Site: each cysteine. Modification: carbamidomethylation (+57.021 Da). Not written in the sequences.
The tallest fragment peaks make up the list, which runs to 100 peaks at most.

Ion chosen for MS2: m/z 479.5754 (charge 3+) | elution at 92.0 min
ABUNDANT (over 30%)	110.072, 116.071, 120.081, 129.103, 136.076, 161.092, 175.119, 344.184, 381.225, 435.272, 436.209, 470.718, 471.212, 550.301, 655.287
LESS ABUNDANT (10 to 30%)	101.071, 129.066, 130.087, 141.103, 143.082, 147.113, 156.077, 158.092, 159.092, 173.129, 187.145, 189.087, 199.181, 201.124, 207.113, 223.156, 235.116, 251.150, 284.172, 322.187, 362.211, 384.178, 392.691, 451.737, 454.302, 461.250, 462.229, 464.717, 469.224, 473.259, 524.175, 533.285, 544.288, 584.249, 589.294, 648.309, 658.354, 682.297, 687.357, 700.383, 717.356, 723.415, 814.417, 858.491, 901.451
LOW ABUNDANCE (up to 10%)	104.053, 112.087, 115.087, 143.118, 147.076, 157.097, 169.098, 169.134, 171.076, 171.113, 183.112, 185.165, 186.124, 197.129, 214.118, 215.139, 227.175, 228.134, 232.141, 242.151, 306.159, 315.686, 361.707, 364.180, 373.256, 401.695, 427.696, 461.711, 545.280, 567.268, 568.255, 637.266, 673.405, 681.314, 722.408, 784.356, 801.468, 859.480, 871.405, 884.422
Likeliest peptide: STFSLSNGVYPHK - very high
Elemental formula: C65H97N17O20 | Share of listed intensity explained: 27% | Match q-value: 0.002 | Measured neutral mass: 1435.704 Da
Interpreted peaks:
m/z 110.07: imm H
m/z 120.08: imm F
m/z 129.10: y1-H2O+
m/z 130.09: y1-NH3+
m/z 136.08: imm Y
m/z 147.11: y1+
m/z 161.09: a2+
m/z 171.08: b2-H2O+
m/z 189.09: b2+
m/z 284.17: y2+
m/z 322.19: y5++
m/z 381.23: y3+
m/z 544.29: y4+
m/z 700.38: y6+
m/z 814.42: y7+
m/z 884.42: y8-NH3+
m/z 901.45: y8+

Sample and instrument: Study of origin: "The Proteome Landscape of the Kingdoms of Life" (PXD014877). Sample conditions: organism: Gallus gallus; fraction: high-pH fraction 7. Digested with trypsin. Spectra from Q Exactive, fragmentation method HCD.